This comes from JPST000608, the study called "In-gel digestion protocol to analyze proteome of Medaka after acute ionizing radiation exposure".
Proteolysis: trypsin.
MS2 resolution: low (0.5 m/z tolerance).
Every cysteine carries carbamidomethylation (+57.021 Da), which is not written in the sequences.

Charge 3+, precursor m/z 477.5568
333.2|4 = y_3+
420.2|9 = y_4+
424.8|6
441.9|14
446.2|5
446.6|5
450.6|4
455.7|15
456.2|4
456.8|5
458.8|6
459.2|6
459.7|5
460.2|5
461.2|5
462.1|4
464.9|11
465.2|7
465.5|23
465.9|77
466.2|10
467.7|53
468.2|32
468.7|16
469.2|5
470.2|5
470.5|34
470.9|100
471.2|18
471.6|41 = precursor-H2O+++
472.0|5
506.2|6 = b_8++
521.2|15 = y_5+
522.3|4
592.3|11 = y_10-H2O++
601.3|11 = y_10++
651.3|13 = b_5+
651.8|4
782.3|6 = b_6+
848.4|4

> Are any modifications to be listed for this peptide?
No, none.

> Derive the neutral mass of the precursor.
Neutral mass = 3 × (m/z − 1.00728) = 1429.649 Da.

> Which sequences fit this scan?
TKYEEMQTSASR (confident)

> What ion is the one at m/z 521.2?
The ion y_5+ accounts for m/z 521.2: the last 5 residues (TSASR), charge 1+.

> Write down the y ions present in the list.
y3, y4, y5 and y10.

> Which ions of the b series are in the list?
b5, b6 and b8.

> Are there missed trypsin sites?
1 left uncut: after K2.